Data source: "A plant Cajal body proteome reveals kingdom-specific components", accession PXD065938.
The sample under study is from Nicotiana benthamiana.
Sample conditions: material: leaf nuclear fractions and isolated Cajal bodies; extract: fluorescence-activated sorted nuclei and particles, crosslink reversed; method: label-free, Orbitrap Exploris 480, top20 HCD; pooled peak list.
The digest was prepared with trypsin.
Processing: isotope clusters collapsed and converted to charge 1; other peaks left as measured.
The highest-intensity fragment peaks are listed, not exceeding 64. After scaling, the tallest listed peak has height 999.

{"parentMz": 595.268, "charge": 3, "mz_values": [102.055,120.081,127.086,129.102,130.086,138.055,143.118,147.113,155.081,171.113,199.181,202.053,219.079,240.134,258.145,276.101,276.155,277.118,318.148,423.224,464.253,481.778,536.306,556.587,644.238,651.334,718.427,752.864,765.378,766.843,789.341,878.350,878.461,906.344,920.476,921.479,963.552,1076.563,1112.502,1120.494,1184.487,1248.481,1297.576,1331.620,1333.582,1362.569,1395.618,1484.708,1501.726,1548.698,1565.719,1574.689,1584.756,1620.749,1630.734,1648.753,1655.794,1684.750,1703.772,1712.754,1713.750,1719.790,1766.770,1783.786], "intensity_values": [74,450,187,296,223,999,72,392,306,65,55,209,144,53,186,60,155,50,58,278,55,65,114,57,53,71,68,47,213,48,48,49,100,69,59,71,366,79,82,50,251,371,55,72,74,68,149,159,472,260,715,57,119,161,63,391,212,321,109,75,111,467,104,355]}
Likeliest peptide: no peptide assigned
Measured neutral mass: 1782.782 Da